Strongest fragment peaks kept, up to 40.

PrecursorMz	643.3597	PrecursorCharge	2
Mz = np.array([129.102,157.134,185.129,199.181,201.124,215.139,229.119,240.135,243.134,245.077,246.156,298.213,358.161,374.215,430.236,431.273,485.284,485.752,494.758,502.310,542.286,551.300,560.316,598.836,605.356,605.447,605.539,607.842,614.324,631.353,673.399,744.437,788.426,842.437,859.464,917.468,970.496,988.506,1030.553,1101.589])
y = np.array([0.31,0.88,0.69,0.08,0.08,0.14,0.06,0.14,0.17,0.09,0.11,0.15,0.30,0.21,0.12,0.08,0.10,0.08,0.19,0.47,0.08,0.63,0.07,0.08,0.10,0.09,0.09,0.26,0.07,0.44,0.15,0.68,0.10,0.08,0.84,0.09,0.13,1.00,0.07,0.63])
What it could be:
#1 ALLEDLEKQRA | 99%
Mods: none | Theoretical neutral mass: 1284.7038 Da | Mass error: +0.8 ppm | Intensity explained: 87% | Bonds covered: 10 of 10 | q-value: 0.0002 | Protein: Serine/threonine-protein kinase PRP4 homolog (PRP4K, Q13523) | Taxon: Homo sapiens | Neutral mass: 1284.705 Da | Residues whose order the peaks leave open: none
Peak labels: a2 at 157.13, b2 at 185.13, DL-CO internal at 201.12, LE-CO internal at 215.14, DL internal at 229.12, LE internal at 243.13, ED internal at 245.08, y2 at 246.16, b3 at 298.21, LED internal at 358.16, y3 at 374.22, y7 2+ at 430.24, y4-NH3 at 485.28, y8-H2O 2+ at 485.75, y8 2+ at 494.76, y4 at 502.31, b5 at 542.29, y9 2+ at 551.30, b10 2+ at 598.84, y10 2+ at 607.84, y5-NH3 at 614.32, y5 at 631.35, y6 at 744.44, y7-NH3 at 842.44, y7 at 859.46, y8-H2O at 970.50, y8 at 988.51, y9 at 1101.59

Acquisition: The specimen is from Homo sapiens. Enzyme field: none; sample not digested. Instrument = Orbitrap Fusion; fragmentation = HCD.